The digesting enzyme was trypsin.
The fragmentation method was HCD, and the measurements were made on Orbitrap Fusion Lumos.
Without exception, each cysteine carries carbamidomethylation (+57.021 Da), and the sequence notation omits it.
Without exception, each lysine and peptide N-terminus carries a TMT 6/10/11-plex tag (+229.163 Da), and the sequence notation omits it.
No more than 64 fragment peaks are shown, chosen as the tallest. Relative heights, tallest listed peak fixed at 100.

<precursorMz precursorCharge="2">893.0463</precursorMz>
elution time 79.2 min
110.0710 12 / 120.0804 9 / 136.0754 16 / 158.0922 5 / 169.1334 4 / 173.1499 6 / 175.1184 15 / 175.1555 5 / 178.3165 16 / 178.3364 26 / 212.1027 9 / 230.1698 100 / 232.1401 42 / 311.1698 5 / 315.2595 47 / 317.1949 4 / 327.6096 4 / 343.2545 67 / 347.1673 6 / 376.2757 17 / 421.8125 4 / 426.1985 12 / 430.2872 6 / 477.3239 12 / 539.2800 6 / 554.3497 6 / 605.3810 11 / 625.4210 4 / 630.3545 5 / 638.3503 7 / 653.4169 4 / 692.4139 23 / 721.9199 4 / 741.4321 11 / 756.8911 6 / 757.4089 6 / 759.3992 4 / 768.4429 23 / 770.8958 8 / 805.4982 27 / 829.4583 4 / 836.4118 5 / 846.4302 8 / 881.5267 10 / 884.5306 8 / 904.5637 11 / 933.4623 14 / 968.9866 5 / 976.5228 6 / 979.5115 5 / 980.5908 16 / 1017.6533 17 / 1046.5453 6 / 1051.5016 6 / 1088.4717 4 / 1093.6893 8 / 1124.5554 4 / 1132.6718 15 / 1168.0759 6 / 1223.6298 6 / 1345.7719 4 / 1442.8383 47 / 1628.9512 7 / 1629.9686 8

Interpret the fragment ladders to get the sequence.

The precursor ion (m/z 893.0463, charge 2+) has a neutral mass of 1784.078 Da.

y ions in order from the C-terminus, measured from water plus a proton (19.018):
y1 376.2757: +357.2579 = K(+229.16)
y2 477.3239: +101.0482 = T
y3 605.3810: +128.0571 = Q
y4 692.4139: +87.0329 = S
y5 805.4982: +113.0843 = L/I
y6 904.5637: +99.0655 = V
y7 1017.6533: +113.0896 = L/I
y8 1132.6718: +115.0185 = D
y10 1345.7719: +213.1001 = possibly N + V (order not shown)
y11 1442.8383: +97.0664 = P
Subtract the last y ion from the whole peptide (MH+): 342.25 = L/I with the terminal +229.16

Here is the b series, read from the N-terminus and starting from a proton (1.007):
b1 343.2545: +342.2472 = L/I with the terminal +229.16
b3 554.3497: +211.0952 = possibly N + P (order not shown)
b4 653.4169: +99.0672 = V
b5 768.4429: +115.0260 = D
b6 881.5267: +113.0838 = L/I
b7 980.5908: +99.0641 = V
b8 1093.6893: +113.0985 = L/I

The complement of y 1345.7719 lies 114.03 from b 554.3497: N

The peptide comes out as LPNVDLVLSQTK, calculated mass 1784.081 Da. Telling L from I takes more than these masses.

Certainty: 0.99
Marked peaks: 212.1027: int PN | 230.1698: intact tag | 311.1698: int PNV | 315.2595: a1+ | 343.2545: b1+ | 376.2757: y1+ | 426.1985: int PNVD | 477.3239: y2+ | 539.2800: int PNVDL | 554.3497: b3+ | 605.3810: y3+ | 625.4210: a4+ | 638.3503: int PNVDLV | 653.4169: b4+ | 692.4139: y4+ | 721.9199: y11++ | 768.4429: b5+ | 805.4982: y5+ | 881.5267: b6+ | 884.5306: prec-NH3++ | 904.5637: y6+ | 980.5908: b7+ | 1017.6533: y7+ | 1093.6893: b8+ | 1132.6718: y8+ | 1345.7719: y10+ | 1442.8383: y11+